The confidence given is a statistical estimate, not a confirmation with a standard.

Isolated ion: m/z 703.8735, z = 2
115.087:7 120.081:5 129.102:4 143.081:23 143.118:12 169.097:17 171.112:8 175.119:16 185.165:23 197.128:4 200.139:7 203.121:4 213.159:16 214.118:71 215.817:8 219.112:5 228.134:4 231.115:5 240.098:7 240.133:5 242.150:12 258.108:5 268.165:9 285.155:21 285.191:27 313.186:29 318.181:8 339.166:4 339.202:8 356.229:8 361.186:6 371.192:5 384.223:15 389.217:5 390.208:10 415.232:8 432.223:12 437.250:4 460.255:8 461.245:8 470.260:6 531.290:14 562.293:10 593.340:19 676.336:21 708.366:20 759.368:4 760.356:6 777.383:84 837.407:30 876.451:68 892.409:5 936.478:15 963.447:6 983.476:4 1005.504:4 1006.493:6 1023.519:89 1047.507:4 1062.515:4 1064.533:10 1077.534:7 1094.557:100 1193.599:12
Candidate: AAAVAFVTNTASQR (0.99)
Precursor mass error: +0.8 ppm; Cleavages seen: 11 of 13; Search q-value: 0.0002; Residues the ladder does not order: S12-Q13
Ions assigned:
| m/z | ion |
|---|---|
| 115.087 | a2 |
| 120.081 | imm. F |
| 143.081 | b2 |
| 143.118 | int AV-CO |
| 171.112 | int AV |
| 175.119 | y1 |
| 214.118 | b3 |
| 219.112 | int AF |
| 242.150 | int AAV |
| 285.191 | a4 |
| 313.186 | b4 |
| 318.181 | int VAF |
| 356.229 | a5 |
| 384.223 | b5 |
| 389.217 | int AVAF |
| 390.208 | y3 |
| 461.245 | y4 |
| 531.290 | b6 |
| 562.293 | y5 |
| 676.336 | y6 |
| 759.368 | y7-H2O |
| 760.356 | y7-NH3 |
| 777.383 | y7 |
| 876.451 | y8 |
| 1005.504 | y9-H2O |
| 1006.493 | y9-NH3 |
| 1023.519 | y9 |
| 1077.534 | y10-NH3 |
| 1094.557 | y10 |

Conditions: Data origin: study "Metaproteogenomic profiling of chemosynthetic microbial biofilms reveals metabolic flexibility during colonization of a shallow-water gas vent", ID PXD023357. Conditions of this sample: organism: microbial mat metagenome (Epsilon- and Gammaproteobacteria); material: filamentous microbial biofilm; setting: shallow-water marine gas vent, about 3 m depth; extract: total protein, Laemmli buffer and urea, in-gel trypsin digest; method: label-free nanoLC-MS/MS, C18, Q Exactive HF, data-dependent acquisition. Digestion was done with trypsin.